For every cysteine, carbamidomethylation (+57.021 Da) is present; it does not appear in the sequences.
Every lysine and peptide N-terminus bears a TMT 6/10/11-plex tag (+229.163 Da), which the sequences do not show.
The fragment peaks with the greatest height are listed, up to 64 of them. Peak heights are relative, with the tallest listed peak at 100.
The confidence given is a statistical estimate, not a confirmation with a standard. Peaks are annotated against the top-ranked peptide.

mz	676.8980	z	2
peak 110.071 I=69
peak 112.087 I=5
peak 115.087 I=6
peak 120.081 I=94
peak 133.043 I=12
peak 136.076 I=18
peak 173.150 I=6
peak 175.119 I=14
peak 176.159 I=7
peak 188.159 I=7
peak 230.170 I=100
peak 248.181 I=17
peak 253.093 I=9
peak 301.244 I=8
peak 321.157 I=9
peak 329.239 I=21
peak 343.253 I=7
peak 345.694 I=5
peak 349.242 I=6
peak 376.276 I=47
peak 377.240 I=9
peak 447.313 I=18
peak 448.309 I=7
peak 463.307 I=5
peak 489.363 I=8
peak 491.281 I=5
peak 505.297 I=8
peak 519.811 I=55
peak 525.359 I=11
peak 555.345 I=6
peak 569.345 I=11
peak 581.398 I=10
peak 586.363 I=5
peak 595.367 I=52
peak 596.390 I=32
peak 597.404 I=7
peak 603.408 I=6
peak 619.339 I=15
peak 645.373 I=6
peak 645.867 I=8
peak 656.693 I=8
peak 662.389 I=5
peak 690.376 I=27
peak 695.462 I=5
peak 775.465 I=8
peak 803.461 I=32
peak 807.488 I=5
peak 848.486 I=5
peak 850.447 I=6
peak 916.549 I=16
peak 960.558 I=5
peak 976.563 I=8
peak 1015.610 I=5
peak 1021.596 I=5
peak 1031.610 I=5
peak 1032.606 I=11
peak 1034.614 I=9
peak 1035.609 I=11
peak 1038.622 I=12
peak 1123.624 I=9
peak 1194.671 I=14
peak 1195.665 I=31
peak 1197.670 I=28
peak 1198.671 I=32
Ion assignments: imm(R-NH3) = 112.087; imm(F) = 120.081; imm(Y) = 136.076; tag ion = 230.170; y2-NH3 = 321.157; a1 = 349.242; b1 = 377.240; b2 = 505.297; b8^2 = 586.363; b3 = 619.339; b4 = 690.376; a5 = 775.465; b5 = 803.461; y7 = 848.486; b6 = 916.549; y8 = 976.563; b7 = 1015.610
Proposed peptide: FQNALLVRY
Confidence in the match: 50%
Competing matches: FQNALIVRY (confidence 50%)
Measured neutral mass: 1351.781 Da

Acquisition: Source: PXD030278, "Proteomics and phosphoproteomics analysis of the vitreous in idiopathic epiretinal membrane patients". The sample comes from Homo sapiens. The sample: material: vitreous humor. Protease used: trypsin. Instrument and fragmentation method: Orbitrap Exploris 480, HCD.